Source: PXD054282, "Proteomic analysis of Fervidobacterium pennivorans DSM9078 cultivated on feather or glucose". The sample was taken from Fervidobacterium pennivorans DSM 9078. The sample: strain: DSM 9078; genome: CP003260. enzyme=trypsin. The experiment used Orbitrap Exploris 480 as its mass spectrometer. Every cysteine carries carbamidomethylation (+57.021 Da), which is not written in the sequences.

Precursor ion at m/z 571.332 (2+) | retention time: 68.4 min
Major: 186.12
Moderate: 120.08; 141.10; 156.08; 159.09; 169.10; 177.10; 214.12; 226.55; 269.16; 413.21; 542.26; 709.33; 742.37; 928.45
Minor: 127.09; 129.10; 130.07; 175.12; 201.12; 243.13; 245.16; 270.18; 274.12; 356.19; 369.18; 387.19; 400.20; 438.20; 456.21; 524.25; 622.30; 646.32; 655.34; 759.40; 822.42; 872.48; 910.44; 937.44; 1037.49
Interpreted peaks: 175.12 y1+ +R, 646.32 y5+, 759.40 y6+ +L, 872.48 y7+ +L, 270.18 b3+ +GVL, 742.37 y6-NH3+, 129.10 a2+
Sequence: GVLLLENVER (moderate)
Measured neutral mass: 1140.649 Da